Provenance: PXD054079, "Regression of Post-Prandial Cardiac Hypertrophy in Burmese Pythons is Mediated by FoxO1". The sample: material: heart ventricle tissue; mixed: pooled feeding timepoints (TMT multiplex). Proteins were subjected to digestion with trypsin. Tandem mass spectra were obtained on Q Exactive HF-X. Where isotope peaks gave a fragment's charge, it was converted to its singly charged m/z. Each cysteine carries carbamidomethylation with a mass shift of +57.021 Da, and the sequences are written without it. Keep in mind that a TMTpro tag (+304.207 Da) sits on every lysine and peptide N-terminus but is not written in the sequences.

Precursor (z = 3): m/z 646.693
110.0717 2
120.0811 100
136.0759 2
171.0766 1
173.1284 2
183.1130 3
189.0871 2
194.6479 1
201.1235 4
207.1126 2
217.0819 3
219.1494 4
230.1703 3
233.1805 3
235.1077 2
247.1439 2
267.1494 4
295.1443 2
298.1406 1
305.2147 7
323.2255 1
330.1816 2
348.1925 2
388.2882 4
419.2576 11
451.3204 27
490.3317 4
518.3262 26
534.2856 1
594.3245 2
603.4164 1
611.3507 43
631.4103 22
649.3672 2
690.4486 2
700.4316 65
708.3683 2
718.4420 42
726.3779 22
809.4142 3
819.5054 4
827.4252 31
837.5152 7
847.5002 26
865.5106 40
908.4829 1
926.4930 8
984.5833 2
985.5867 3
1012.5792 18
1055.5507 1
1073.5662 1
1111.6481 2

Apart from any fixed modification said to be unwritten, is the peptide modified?
No, there is none to report.

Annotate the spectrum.
| m/z | ion |
|---|---|
| 120.0811 | F immonium |
| 173.1284 | LS-CO internal |
| 183.1130 | LS-H2O internal |
| 189.0871 | TD-CO internal |
| 201.1235 | LS internal |
| 207.1126 | SF-CO internal |
| 217.0819 | TD internal |
| 219.1494 | FV-CO internal |
| 235.1077 | SF internal |
| 247.1439 | FV internal |
| 267.1494 | FF-CO internal |
| 295.1443 | FF internal |
| 305.2147 | whole tag |
| 330.1816 | LSF-H2O internal |
| 348.1925 | LSF internal |
| 419.2576 | b1+ |
| 451.3204 | y1+ |
| 490.3317 | a2+ |
| 518.3262 | b2+ |
| 594.3245 | y2-NH3+ |
| 603.4164 | a3+ |
| 611.3507 | y2+ |
| 631.4103 | b3+ |
| 690.4486 | a4+ |
| 700.4316 | b4-H2O+ |
| 708.3683 | y3-H2O+ |
| 718.4420 | b4+ |
| 726.3779 | y3+ |
| 809.4142 | y4-H2O+ |
| 827.4252 | y4+ |
| 837.5152 | a5+ |
| 847.5002 | b5-H2O+ |
| 865.5106 | b5+ |
| 908.4829 | y5-H2O+ |
| 926.4930 | y5+ |
| 984.5833 | a6+ |
| 1012.5792 | b6+ |
| 1055.5507 | y6-H2O+ |
| 1073.5662 | y6+ |
| 1111.6481 | b7+ |

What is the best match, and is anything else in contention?
NVLSFFVTDCK
Probability correct: 99%